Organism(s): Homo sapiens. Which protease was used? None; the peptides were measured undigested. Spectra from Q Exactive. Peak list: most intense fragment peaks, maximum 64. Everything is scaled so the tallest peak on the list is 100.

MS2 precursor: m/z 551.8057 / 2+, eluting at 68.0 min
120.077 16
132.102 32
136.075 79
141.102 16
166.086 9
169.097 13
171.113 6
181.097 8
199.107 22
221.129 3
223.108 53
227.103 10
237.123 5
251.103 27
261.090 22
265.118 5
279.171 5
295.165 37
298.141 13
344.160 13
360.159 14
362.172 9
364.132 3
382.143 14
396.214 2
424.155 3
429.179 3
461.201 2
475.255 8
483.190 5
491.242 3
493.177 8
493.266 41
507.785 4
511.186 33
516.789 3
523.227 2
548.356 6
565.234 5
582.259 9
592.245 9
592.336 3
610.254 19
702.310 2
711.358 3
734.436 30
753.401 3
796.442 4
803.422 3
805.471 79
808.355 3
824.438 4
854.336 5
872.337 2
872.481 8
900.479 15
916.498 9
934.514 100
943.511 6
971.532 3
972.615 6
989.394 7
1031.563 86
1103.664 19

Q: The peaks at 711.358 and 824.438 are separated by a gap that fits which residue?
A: The gap amounts to 113.080; the matching residue is leucine or isoleucine (L/I) at residue mass 113.084.

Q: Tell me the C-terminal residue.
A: Leucine or isoleucine, i.e. L/I.

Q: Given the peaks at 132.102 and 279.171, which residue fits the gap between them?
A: Taking the difference yields 147.069, in agreement with phenylalanine (F), residue mass 147.068.

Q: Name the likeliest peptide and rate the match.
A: APEAWRLFL
Match probability: 99%
Alternatives: -

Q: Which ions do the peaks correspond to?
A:
y1	132.102
a2	141.102
b2	169.097
y2	279.171
b3	298.141
y4	548.356
b6	711.358
y5	734.436
internal-PEAWRL	753.401
a7	796.442
y6	805.471
b7	824.438
y7-H2O	916.498
y7	934.514
y8	1031.563
Likely also present: SYMEVPTYL, charge 2, m/z 551.76; its peaks: b2 251.103, y2 295.165, b3 382.143, y3 396.214, y4 493.266, b4 511.186, y5 592.336, b5 610.254, b7 808.355